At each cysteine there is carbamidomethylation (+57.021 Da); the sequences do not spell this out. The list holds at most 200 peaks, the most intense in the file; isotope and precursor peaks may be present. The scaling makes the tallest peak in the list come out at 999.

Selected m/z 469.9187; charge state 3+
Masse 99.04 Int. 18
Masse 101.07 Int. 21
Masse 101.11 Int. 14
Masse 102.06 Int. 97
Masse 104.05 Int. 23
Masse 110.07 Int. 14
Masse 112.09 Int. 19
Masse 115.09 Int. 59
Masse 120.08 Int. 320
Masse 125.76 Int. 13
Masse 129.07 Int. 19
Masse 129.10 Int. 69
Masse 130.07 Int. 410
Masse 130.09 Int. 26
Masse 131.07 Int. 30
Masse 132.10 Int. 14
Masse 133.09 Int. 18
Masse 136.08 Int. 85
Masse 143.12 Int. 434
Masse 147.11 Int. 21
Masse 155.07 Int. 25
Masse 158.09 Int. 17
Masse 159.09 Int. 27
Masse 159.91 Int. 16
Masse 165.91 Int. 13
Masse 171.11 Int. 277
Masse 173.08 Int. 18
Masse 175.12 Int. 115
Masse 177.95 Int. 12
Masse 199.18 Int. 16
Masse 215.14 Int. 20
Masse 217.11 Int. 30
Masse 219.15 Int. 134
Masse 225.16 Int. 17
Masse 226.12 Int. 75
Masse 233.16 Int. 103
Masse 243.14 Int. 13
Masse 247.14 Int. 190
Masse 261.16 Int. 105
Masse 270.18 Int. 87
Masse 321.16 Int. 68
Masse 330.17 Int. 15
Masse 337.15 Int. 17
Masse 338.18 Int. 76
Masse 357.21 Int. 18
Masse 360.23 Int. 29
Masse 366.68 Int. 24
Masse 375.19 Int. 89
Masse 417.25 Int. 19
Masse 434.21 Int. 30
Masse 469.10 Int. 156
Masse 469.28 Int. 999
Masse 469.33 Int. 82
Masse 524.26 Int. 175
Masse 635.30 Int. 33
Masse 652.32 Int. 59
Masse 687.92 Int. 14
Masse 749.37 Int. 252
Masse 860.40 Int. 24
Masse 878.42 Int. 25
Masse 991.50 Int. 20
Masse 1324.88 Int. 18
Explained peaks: 101.07 is immonium Q | 102.06 is immonium E | 112.09 is immonium R-NH3 | 120.08 is immonium F | 136.08 is immonium Y | 143.12 is a2 | 158.09 is y1-NH3 | 159.09 is immonium W | 171.11 is b2 | 175.12 is y1 | 219.15 is internal-VF-CO | 226.12 is internal-PQ | 233.16 is internal-FL-CO | 247.14 is internal-VF | 261.16 is internal-FL | 270.18 is b3 | 321.16 is y2-NH3 | 338.18 is y2 | 360.23 is internal-VFL | 366.68 is y5-NH3^2 | 375.19 is y5^2 | 417.25 is b4 | 524.26 is y3 | 635.30 is y4-NH3 | 652.32 is y4 | 749.37 is y5 | 860.40 is y6-H2O | 878.42 is y6 | 991.50 is y7
Candidates:
- AVVFLEPQWYR | 99%
Chemical formula: C69H98N16O16; Monoisotopic mass: 1406.7347 Da; Backbone bonds with an ion: 9 of 10; Protein's organism: Homo sapiens; Measured neutral mass: 1406.734 Da; Order not shown by the fragments: A1-V2

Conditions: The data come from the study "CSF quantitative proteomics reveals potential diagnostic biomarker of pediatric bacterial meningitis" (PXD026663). The biological material was derived from Homo sapiens. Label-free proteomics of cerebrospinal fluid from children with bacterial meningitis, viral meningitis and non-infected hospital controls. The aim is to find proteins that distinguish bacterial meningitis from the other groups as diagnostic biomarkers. The sample: material: cerebrospinal fluid. Digested with trypsin. Instrument = Q Exactive. The peak lists were processed by MaxQuant, which moves fragments of known charge to their 1+ m/z.